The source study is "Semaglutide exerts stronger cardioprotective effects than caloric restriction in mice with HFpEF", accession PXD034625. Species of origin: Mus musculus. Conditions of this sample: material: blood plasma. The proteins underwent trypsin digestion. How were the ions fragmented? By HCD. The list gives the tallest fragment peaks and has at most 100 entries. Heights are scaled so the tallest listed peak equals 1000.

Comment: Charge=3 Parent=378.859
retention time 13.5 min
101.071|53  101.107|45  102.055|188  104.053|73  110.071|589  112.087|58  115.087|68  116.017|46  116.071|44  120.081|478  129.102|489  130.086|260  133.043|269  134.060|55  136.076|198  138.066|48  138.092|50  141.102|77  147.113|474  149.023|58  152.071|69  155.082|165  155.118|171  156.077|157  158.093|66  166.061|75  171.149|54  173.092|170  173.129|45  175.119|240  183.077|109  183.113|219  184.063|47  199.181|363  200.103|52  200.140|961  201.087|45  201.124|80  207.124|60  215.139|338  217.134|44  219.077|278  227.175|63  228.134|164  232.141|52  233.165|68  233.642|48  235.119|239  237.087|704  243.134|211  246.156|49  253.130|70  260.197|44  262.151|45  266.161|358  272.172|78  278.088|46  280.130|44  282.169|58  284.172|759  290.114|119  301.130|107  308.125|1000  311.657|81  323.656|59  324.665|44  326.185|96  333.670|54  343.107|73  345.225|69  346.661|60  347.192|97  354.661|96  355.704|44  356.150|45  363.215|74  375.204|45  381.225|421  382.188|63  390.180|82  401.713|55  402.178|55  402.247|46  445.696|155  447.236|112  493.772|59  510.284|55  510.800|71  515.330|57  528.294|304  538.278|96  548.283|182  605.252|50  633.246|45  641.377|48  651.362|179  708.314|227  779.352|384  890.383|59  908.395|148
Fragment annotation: -
Top hit: unidentified